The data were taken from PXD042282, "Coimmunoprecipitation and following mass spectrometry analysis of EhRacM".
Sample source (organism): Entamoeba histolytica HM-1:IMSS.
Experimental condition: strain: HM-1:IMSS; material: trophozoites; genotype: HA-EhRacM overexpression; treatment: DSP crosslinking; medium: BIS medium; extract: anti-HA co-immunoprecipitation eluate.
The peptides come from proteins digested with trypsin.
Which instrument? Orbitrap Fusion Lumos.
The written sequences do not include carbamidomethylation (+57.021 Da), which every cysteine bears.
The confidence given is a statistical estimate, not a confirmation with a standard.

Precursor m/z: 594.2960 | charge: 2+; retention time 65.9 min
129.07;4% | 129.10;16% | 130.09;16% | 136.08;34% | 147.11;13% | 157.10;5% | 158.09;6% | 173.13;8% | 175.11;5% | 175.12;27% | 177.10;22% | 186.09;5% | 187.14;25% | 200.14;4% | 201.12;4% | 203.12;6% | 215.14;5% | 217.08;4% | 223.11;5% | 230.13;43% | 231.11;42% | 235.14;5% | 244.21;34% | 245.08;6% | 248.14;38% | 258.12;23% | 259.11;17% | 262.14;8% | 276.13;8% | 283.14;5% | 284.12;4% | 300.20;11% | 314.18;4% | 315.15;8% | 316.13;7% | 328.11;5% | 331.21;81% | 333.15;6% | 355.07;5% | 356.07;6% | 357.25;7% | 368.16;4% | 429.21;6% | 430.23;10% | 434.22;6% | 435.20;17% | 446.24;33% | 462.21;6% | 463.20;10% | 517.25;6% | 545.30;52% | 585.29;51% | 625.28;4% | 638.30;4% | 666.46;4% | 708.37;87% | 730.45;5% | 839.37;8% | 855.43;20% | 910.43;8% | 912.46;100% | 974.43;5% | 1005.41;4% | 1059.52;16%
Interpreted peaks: 912.46 y8, 708.37 y6, 331.21 y3, 545.30 y5, 585.29 precursor-H2O^2+, 248.14 a2, 136.08 Imm-Y, 446.24 y4, 175.12 y1, 258.12 b2-H2O, 855.43 y7, 259.11 b2-NH3, 129.10 internal-GV-CO, 1059.52 y9, 463.20 b4-NH3, 839.37 b7-H2O, 276.13 b2, 315.15 b3-H2O, 316.13 b3-NH3, 462.21 b4-H2O, 429.21 y4-NH3, 158.09 y1-NH3, 333.15 b3, 157.10 internal-GV, 368.16 internal-GFY, 625.28 b5-H2O, 314.18 y3-NH3
Candidate peptides:
- QFGFYVDGVR, high, 99%
PTMs: none | Chemical formula: C56H78N14O15 | Calculated monoisotopic mass: 1186.5771 Da | Precursor mass error: +0.3 ppm | Bond coverage: 8 of 9 | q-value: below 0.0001 | Protein's organism: Entamoeba histolytica | Stretches of unproven order: G8-V9